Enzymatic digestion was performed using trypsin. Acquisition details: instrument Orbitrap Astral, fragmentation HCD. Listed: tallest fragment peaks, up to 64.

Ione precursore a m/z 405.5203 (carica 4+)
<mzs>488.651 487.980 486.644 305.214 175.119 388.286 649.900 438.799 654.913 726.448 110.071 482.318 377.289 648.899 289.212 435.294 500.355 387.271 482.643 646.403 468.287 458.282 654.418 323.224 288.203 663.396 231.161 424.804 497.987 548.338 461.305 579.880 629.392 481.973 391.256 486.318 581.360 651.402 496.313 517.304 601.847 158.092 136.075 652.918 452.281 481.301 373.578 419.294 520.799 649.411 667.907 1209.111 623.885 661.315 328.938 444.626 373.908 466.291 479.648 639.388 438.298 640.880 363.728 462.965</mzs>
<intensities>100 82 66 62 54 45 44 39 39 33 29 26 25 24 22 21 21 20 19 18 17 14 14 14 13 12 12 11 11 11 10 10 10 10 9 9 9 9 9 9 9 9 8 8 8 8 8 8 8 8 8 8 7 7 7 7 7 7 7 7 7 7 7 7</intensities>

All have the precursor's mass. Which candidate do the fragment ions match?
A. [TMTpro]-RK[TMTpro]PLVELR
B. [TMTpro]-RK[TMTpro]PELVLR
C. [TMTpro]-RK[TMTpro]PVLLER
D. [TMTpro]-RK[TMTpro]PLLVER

B, [TMTpro]-RK[TMTpro]PELVLR.

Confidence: firm, 99%
Ions assigned: 175.119 [y1]; 288.203 [y2]; 387.271 [y3]; 500.355 [y4]; 629.392 [y5]; 726.448 [y6]; 363.728 [y6++]; 579.880 [y7++]; 231.161 [b1++]; 373.908 [b4+++]; 444.626 [b6+++]; 482.318 [b7+++]; 158.092 [y1-NH3]; 438.799 [b2-NH3++]; 305.214 [whole tag]